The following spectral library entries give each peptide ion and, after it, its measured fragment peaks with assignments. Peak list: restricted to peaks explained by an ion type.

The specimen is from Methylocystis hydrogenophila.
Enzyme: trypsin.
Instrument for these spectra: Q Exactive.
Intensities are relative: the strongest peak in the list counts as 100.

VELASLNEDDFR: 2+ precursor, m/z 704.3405
102.055 5 E immonium
120.081 11 F immonium
157.134 7 internal LA-CO
159.077 4 internal AS
175.119 13 y1
185.128 10 internal LA
201.123 48 a2
215.139 6 internal EL-CO
229.118 100 b2
243.134 5 internal EL
254.150 4 internal LAS-H2O
272.160 6 internal LAS
296.161 3 internal ELA-H2O
314.170 3 internal ELA
322.187 38 y2
342.202 29 b3
385.244 3 a4
413.239 5 b4
437.213 8 y3
482.260 3 b5-H2O
552.241 9 y4
681.285 10 y5
778.296 3 y6-NH3
795.326 40 y6
908.409 23 y7
977.441 5 y8-H2O
995.442 71 y8
1066.480 55 y9
1179.565 38 y10
1308.596 4 y11
Estimated probability: 0.99

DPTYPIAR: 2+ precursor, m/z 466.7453
70.066 93 P immonium
74.061 17 T immonium
86.097 29 L/I immonium
88.040 3 a1
136.076 15 Y immonium
171.113 4 internal PT-CO
175.119 16 y1
181.097 4 internal PT-H2O
185.092 33 a2
195.076 10 b2-H2O
199.107 6 internal PT
213.087 17 b2
228.650 18 y4^2+
246.156 4 y2
261.123 4 internal YP
296.124 31 b3-H2O
310.178 7 y5^2+
314.135 25 b3
359.239 3 y3
409.228 23 y7^2+
439.266 6 y4-NH3
456.293 100 y4
459.186 4 b4-H2O
619.356 37 y5
720.401 42 y6
Estimated probability: 0.99

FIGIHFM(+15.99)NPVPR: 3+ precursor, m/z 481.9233
104.053 2 M immonium
110.072 32 H immonium
120.081 100 F immonium
143.118 7 internal IG-CO
171.113 2 internal IG
175.119 8 y1
233.165 48 a2
251.151 2 internal IH
255.145 5 y2-NH3
257.139 4 internal HF-CO
261.160 5 b2
272.172 15 y2
285.135 6 internal HF
308.172 17 internal GIH
455.241 4 internal GIHF
468.293 13 y4
475.254 18 y8-CH4SO^2+
498.738 2 y8-NH3^2+
507.253 35 y8^2+
560.307 14 y10-CH4SO^2+
563.796 2 y9^2+
582.338 9 y5
583.798 2 y10-NH3^2+
592.306 28 y10^2+
616.848 5 y11-CH4SO^2+
648.849 8 y11^2+
665.373 11 y6-CH4SO
729.370 9 y6
812.442 16 y7-CH4SO
876.439 16 y7
949.497 2 y8-CH4SO
1013.505 3 y8
Estimated probability: 0.99